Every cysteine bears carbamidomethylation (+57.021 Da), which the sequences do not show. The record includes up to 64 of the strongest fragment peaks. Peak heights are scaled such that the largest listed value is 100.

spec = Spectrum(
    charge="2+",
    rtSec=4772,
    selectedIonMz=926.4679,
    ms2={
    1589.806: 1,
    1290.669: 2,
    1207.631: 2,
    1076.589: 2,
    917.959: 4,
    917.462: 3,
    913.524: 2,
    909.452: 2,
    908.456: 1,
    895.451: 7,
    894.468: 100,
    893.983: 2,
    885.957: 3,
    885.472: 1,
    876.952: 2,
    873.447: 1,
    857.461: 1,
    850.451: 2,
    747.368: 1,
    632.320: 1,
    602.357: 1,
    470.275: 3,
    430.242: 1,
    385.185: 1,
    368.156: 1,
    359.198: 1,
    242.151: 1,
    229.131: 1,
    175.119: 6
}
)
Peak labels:
ion	m/z
y1 +R	175.119
y8	913.524
y9 +Y	1076.589
y10 +M	1207.631
b3 +(ac)-RGE	385.185
y2-NH3	229.131
y11-CH4SO	1290.669
b3-NH3	368.156
p-CH4SO^2	894.468
p-H2O^2	917.462
p-NH3^2	917.959
Match: (ac)-RGEIM(ox)MYANQQLLAR (speculative)
Precursor neutral mass: 1850.921 Da

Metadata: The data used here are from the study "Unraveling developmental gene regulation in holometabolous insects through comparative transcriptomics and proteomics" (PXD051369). Taxon: Bombyx mori. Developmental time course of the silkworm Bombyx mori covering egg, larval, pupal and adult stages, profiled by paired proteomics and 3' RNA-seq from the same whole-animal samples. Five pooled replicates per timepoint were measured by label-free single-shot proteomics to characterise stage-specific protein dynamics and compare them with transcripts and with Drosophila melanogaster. Recorded for this sample: material: whole animal; time: pupa, day 3 post-pupation; stage: pupa. Peptides were generated by digestion with trypsin. How were the spectra acquired? On Orbitrap Exploris 480, using HCD.